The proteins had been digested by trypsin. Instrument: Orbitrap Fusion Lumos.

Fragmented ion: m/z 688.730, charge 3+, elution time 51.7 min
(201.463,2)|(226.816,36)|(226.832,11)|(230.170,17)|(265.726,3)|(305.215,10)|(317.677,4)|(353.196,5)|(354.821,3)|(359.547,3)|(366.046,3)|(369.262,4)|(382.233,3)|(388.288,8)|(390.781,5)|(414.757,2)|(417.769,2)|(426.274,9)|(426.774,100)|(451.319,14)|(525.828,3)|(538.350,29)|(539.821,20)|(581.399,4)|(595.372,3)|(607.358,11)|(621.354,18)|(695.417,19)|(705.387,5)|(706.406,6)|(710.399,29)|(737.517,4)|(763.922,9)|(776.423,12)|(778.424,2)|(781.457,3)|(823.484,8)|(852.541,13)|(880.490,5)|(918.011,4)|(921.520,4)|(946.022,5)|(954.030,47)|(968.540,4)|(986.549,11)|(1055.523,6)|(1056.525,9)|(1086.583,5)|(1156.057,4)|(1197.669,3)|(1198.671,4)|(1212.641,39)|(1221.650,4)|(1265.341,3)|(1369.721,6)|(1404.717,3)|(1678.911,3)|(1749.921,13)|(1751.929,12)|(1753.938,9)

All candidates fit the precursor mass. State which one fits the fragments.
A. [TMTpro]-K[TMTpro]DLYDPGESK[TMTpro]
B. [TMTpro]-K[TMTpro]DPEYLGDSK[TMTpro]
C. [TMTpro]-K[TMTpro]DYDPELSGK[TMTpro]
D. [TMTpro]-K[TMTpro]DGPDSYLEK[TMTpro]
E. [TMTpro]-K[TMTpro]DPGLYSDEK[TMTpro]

B, sequence [TMTpro]-K[TMTpro]DPEYLGDSK[TMTpro]. Totals of matched b and y ions: 8 for A, 14 for B, 7 for C, 6 for D and 6 for E.

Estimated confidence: very high, 99%
Fragment annotation: y1 (451.319), y2 (538.350), y4 (710.399), y5 (823.484), y6 (986.549), y8 (1212.641), b1 (737.517), b1^2 (369.262), b2 (852.541), b2^2 (426.774), b4^2 (539.821), b5^2 (621.354), b7^2 (706.406), b8^2 (763.922), y6-H2O (968.540), b2-H2O^2 (417.769), intact tag (305.215)